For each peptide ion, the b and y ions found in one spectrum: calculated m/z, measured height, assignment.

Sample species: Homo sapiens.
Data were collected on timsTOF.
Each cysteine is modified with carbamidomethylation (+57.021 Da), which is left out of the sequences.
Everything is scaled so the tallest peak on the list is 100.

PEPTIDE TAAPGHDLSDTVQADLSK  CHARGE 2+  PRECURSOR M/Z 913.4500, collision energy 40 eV
1485.718 21 <y14>; 1364.644 51 <b14>; 1293.607 35 <b13>; 1176.611 38 <y11>; 1165.548 26 <b12>
976.495 48 <y9>; 861.468 35 <y8>; 763.373 43 <b8>; 661.352 100 <y6>; 650.289 59 <b7>
462.256 66 <y4>; 347.229 83 <y3>

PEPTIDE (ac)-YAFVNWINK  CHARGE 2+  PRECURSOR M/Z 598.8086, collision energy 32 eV
991.536 57 <y8>; 920.499 100 <y7>; 823.377 36 <b6>; 773.430 51 <y6>; 674.362 52 <y5>
637.298 34 <b5>; 560.319 28 <y4>; 523.255 64 <b4>; 424.187 56 <b3>; 374.240 56 <y3>
277.118 49 <b2>; 261.156 56 <y2>

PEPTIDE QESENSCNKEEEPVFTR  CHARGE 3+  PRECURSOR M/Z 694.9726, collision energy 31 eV
1248.622 52 <y10>; 1134.579 28 <y9>; 1006.484 18 <y8>; 913.405 44 <y15²⁺>; 877.441 80 <y7>
869.889 41 <y14²⁺>; 835.289 20 <b7>; 805.367 49 <y13²⁺>; 748.399 43 <y6>; 748.346 54 <y12²⁺>
704.830 69 <y11²⁺>; 668.260 100 <b11²⁺>; 624.815 45 <y10²⁺>; 619.356 36 <y5>; 567.793 57 <y9²⁺>
503.746 44 <y8²⁺>; 474.183 53 <b4>; 423.235 49 <y3>; 345.140 35 <b3>; 310.182 75 <y5²⁺>
276.167 44 <y2>; 258.108 58 <b2>

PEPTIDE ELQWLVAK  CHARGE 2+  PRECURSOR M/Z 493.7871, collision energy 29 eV
857.524 32 <y7>; 769.424 43 <b6>; 744.440 69 <y6>; 670.356 42 <b5>; 616.382 41 <y5>
557.272 25 <b4>; 430.302 100 <y4>; 371.193 30 <b3>; 317.218 50 <y3>; 218.150 65 <y2>

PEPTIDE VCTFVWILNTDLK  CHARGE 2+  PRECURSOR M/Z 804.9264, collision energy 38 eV
1349.746 15 <y11>; 1349.656 51 <b11>; 1248.699 58 <y10>; 1133.581 73 <b9>; 1101.630 20 <y9>
1019.538 24 <b8>; 1002.562 60 <y8>; 906.454 22 <b7>; 816.483 33 <y7>; 793.370 18 <b6>
703.398 64 <y6>; 607.291 39 <b5>; 590.314 100 <y5>; 508.222 37 <b4>; 476.271 39 <y4>
375.224 37 <y3>; 361.154 40 <b3>; 260.197 47 <y2>; 260.106 75 <b2>

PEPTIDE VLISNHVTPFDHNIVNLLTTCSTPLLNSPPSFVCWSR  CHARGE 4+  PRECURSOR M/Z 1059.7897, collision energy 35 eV
1659.831 16 <y14>; 1551.308 21 <b28²⁺>; 1394.229 14 <b25²⁺>; 1336.610 24 <y11>; 1289.160 19 <b23²⁺>
1222.567 17 <y10>; 1135.535 11 <y9>; 1115.105 51 <b20²⁺>; 1064.581 23 <b19²⁺>; 1038.483 19 <y8>
957.515 38 <b17²⁺>; 854.398 17 <y6>; 843.952 38 <b15²⁺>; 830.419 28 <y14²⁺>; 725.351 29 <y12²⁺>
707.329 16 <y5>; 668.809 22 <y11²⁺>; 611.787 30 <y10²⁺>; 608.261 41 <y4>; 568.271 100 <y9²⁺>
448.230 22 <y3>

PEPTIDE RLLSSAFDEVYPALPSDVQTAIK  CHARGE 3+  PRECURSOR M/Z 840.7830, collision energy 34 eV
1562.821 33 <b14>; 1449.737 19 <b13>; 1402.758 46 <y13>; 1281.647 21 <b11>; 1239.694 22 <y12>
1118.584 21 <b10>; 1095.557 46 <b20²⁺>; 1071.604 20 <y10>; 1019.516 46 <b9>; 958.520 44 <y9>
861.468 17 <y8>; 781.914 62 <b14²⁺>; 775.446 16 <b7>; 725.372 60 <b13²⁺>; 701.882 62 <y13²⁺>
641.327 41 <b11²⁺>; 620.351 100 <y12²⁺>; 559.796 56 <b10²⁺>; 479.764 85 <y9²⁺>

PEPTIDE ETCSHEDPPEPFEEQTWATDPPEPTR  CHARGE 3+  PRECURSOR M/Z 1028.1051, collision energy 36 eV
1355.548 47 <b23²⁺>; 1270.606 44 <y11>; 1193.974 65 <b20²⁺>; 1182.437 36 <b10>; 1169.559 42 <y10>
1136.460 41 <b19²⁺>; 1112.513 55 <y19²⁺>; 1085.937 20 <b18²⁺>; 1053.394 35 <b9>; 1050.418 47 <b17²⁺>
983.479 28 <y9>; 957.378 12 <b16²⁺>; 950.939 29 <y16²⁺>; 912.442 26 <y8>; 859.289 24 <b7>
811.394 42 <y7>; 764.357 36 <y13²⁺>; 696.367 100 <y6>; 640.248 69 <b11²⁺>; 635.807 62 <y11²⁺>
585.283 48 <y10²⁺>; 391.128 10 <b3>; 373.219 50 <y3>; 348.687 72 <y6²⁺>

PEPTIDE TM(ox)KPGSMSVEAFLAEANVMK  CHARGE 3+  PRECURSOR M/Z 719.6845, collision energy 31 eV
1282.581 25 <b12>; 1222.614 24 <y11>; 1093.571 19 <y10>; 1064.475 27 <b10>; 1022.534 28 <y9>
940.450 22 <b18²⁺>; 935.432 21 <b9>; 875.466 32 <y8>; 762.381 50 <y7>; 733.855 40 <b14²⁺>
698.336 50 <b13²⁺>; 691.344 21 <y6>; 641.794 42 <b12²⁺>; 618.292 26 <b6>; 568.260 61 <b11²⁺>
562.302 25 <y5>; 532.741 100 <b10²⁺>; 491.265 36 <y4>; 468.220 39 <b9²⁺>; 438.236 31 <y8²⁺>
377.185 24 <b3>; 278.153 26 <y2>

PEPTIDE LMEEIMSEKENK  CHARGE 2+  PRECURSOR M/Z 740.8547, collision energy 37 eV
1367.618 9 <y11>; 1334.597 8 <b11>; 1236.578 22 <y10>; 1220.554 10 <b10>; 1107.535 25 <y9>
1091.511 13 <b9>; 978.492 24 <y8>; 963.416 8 <b8>; 865.408 100 <y7>; 834.374 18 <b7>
747.342 22 <b6>; 734.368 11 <y6>; 647.336 13 <y5>; 616.301 55 <b5>; 518.293 33 <y4>
503.217 41 <b4>; 390.198 17 <y3>; 374.174 17 <b3>; 261.156 20 <y2>; 245.132 50 <b2>

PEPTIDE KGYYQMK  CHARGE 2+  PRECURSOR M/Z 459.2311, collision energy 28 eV
789.360 100 <y6>; 771.349 12 <b6>; 732.339 18 <y5>; 640.309 14 <b5>; 569.275 13 <y4>
512.250 37 <b4>; 406.212 31 <y3>; 349.187 10 <b3>; 278.153 42 <y2>

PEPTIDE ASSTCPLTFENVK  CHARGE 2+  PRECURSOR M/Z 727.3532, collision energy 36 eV
1295.630 21 <y11>; 1208.598 36 <y10>; 1107.550 15 <y9>; 1094.482 48 <b10>; 965.440 20 <b9>
947.520 100 <y8>; 850.467 33 <y7>; 818.371 23 <b8>; 737.383 20 <y6>; 717.324 19 <b7>
636.335 25 <y5>; 507.187 77 <b5>; 489.267 48 <y4>; 347.156 25 <b4>